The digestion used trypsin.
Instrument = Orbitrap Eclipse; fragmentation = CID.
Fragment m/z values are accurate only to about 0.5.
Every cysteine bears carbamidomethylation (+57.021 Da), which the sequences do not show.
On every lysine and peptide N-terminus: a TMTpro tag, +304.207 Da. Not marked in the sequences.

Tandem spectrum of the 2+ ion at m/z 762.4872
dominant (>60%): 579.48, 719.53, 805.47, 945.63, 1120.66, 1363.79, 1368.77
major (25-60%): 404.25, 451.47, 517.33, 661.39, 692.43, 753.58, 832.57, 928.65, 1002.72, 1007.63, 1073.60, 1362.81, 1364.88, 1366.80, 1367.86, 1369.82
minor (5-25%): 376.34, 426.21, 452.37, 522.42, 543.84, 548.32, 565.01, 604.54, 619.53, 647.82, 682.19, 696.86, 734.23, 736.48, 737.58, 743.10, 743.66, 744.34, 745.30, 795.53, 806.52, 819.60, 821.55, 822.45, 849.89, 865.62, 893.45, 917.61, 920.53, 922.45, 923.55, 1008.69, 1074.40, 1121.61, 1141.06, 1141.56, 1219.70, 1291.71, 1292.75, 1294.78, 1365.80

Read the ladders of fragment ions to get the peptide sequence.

Precursor record: m/z 762.4872 | charge 2+ | neutral mass 1522.960 Da.

y ladder, read from the C-terminal end, beginning with water plus a proton (19.018):
y1 451.47: +432.45 = K(+304.21)
y2 522.42: +70.95 = A
y3 579.48: +57.06 = G
y4 692.43: +112.95 = L/I
y5 805.47: +113.04 = L/I
y6 920.53: +115.06 = D
y7 1007.63: +87.10 = S
y8 1120.66: +113.03 = L/I
MH+ minus the last y ion: 403.31 = V with the terminal +304.21

b-ion series, N-terminus onward, starting at 1.007 (a proton):
b1 404.25: +403.24 = V with the terminal +304.21
b2 517.33: +113.08 = L/I
b3 604.54: +87.21 = S
b4 719.53: +114.99 = D
b5 832.57: +113.04 = L/I
b6 945.63: +113.06 = L/I
b7 1002.72: +57.09 = G
b8 1073.60: +70.88 = A
(MH+ - H2O) less the final b ion: 432.36 = K(+304.21)

The assignment is VISDLLGAK, and calculation gives its mass as 1522.958 Da. The ladders do not distinguish L from I.

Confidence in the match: secure, 99%
Marked peaks:
945.63 → b6
719.53 → b4
805.47 → y5
579.48 → y3
1120.66 → y8
832.57 → b5
451.47 → y1
1007.63 → y7
404.25 → b1
1073.60 → b8
692.43 → y4
517.33 → b2
753.58 → precursor-H2O^2
1002.72 → b7
522.42 → y2
920.53 → y6
376.34 → a1
1121.61 → y8 13C
604.54 → b3
1008.69 → y7 13C
806.52 → y5 13C
917.61 → a6
452.37 → y1 13C